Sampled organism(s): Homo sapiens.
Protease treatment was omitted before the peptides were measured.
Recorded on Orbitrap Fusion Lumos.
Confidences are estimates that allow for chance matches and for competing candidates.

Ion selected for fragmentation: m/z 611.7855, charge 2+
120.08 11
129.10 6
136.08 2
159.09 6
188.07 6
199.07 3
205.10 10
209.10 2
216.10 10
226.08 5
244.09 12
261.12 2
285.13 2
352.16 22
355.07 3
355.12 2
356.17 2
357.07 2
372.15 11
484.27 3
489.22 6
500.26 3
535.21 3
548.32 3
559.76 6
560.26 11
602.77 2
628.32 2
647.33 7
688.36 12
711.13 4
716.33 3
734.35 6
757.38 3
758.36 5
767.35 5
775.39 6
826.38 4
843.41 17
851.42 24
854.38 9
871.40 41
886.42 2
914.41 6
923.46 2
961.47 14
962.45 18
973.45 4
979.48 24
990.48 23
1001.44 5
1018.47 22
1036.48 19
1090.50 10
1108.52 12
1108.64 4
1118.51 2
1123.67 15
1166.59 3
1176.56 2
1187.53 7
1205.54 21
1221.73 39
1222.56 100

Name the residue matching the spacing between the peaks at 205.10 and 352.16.
It works out to 147.06, which fits phenylalanine (F) (residue mass 147.07).

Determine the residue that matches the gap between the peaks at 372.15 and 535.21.
The observed gap, 163.06, agrees with the residue mass of tyrosine (Y), 163.06.

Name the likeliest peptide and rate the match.
NEQYKAHFW
How sure: near certain

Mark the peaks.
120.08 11 Imm-F
129.10 6 ?
136.08 2 Imm-Y
159.09 6 Imm-W
188.07 6 ?
199.07 3 ?
205.10 10 y1
209.10 2 internal-AH
216.10 10 a2
226.08 5 b2-H2O
244.09 12 b2
261.12 2 ?
285.13 2 internal-HF
352.16 22 y2
355.07 3 ?
355.12 2 b3-NH3
356.17 2 internal-AHF
357.07 2 ?
372.15 11 b3
484.27 3 internal-KAHF
489.22 6 y3
500.26 3 internal-YKAH
535.21 3 b4
548.32 3 ?
559.76 6 ?
560.26 11 y4
602.77 2 prec-H2O^2
628.32 2 ?
647.33 7 ?
688.36 12 y5
711.13 4 ?
716.33 3 b6-H2O
734.35 6 b6
757.38 3 ?
758.36 5 ?
767.35 5 ?
775.39 6 ?
826.38 4 ?
843.41 17 a7
851.42 24 y6
854.38 9 b7-NH3
871.40 41 b7
886.42 2 ?
914.41 6 ?
923.46 2 ?
961.47 14 ?
962.45 18 y7-NH3
973.45 4 ?
979.48 24 y7
990.48 23 a8
1001.44 5 b8-NH3
1018.47 22 b8
1036.48 19 ?
1090.50 10 y8-H2O
1108.52 12 y8
1108.64 4 ?
1118.51 2 ?
1123.67 15 ?
1166.59 3 ?
1176.56 2 ?
1187.53 7 ?
1205.54 21 ?
1221.73 39 ?
1222.56 100 prec

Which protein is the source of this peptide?
Inactive glycosyltransferase 25 family member 3 (CERCAM, Q5T4B2), residues 512 to 520.

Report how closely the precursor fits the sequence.
The theoretical m/z is 611.7856, which gives an error of -0.2 ppm.